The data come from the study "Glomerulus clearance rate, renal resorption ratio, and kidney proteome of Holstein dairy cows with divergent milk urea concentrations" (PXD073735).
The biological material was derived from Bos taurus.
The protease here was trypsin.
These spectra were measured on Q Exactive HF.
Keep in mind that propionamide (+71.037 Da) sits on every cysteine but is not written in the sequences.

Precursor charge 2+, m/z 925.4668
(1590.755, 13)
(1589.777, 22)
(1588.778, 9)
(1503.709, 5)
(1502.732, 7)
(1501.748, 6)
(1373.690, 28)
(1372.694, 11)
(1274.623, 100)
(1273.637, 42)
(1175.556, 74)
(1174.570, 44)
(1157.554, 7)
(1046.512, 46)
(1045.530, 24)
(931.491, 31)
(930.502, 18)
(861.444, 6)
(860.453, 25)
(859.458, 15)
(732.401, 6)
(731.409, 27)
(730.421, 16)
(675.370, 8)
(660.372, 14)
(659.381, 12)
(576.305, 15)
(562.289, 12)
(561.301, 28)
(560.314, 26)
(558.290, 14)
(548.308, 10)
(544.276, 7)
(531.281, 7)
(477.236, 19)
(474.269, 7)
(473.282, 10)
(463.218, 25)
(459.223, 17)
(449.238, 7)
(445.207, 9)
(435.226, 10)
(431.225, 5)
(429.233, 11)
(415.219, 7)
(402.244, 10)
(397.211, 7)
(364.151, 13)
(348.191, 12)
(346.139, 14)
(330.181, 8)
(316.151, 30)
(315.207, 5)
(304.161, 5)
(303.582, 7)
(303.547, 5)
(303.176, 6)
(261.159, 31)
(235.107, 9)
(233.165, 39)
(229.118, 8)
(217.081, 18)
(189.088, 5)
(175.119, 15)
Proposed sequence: IFSEVVEDAEAVSAVQ(deam)R
Estimated probability: 0.65
Other candidates: IFSEVVEDAEAVSAVQR as its M+1 isotope 0.15
Peak labels for the first candidate:
y1 175.119
y2 304.161
y4 474.269
y5 561.301
y6 660.372
y7 731.409
y8 860.453
y9 931.491
y10 1046.512
y11 1175.556
y12 1274.623
y13 1373.690
y14 1502.732
y15 1589.777
b2 261.159
b3 348.191
b4 477.236
b5 576.305
b6 675.370
y5-NH3 544.276
y11-H2O 1157.554
b3-H2O 330.181
b4-H2O 459.223
b5-H2O 558.290
a2 233.165
a4 449.238
a5 548.308
internal-SE-CO 189.088
internal-SE 217.081
internal-EV 229.118
internal-FS 235.107
internal-SEV 316.151
internal-FSE-H2O 346.139
internal-FSE 364.151
internal-SEVV 415.219
internal-FSEV 463.218